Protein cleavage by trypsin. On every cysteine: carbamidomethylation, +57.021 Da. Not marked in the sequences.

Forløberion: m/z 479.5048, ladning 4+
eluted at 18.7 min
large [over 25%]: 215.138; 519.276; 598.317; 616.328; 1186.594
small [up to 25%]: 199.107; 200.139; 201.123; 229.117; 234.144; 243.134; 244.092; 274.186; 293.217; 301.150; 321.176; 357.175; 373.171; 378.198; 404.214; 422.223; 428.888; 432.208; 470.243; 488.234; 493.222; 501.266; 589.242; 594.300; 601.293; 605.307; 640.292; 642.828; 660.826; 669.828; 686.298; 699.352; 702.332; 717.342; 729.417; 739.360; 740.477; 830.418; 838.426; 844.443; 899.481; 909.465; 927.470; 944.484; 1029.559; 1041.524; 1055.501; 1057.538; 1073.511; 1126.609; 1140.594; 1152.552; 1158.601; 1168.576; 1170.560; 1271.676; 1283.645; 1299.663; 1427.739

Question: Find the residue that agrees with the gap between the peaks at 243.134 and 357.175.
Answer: The two peaks differ by 114.041; this matches asparagine (N), residue mass 114.043.

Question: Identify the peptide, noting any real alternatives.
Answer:
- LENIKSEEKDIPPTSSK - 0.99

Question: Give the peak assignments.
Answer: 199.107 is int PT, 201.123 is int DI-CO, 215.138 is a2, 229.117 is int DI, 234.144 is y2, 243.134 is b2, 244.092 is int EN, 321.176 is y3, 357.175 is b3, 373.171 is int EKD, 404.214 is y4-H2O, 422.223 is y4, 501.266 is y5-H2O, 519.276 is y5, 598.317 is y6-H2O, 616.328 is y6, 729.417 is y7, 844.443 is y8, 1158.601 is a10, 1168.576 is b10-H2O, 1186.594 is b10, 1271.676 is a11, 1299.663 is b11, 1427.739 is y13-H2O

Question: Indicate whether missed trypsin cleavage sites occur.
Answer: Yes; the enzyme missed 2, after K5 and K9.

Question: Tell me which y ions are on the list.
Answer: y2, y3, y4, y5, y6, y7 and y8.

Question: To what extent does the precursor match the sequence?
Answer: We calculate m/z 479.5059, so the error is -2.3 ppm.

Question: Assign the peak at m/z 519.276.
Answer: At m/z 519.276: y5, corresponding to the last 5 residues (PTSSK), charge 1+.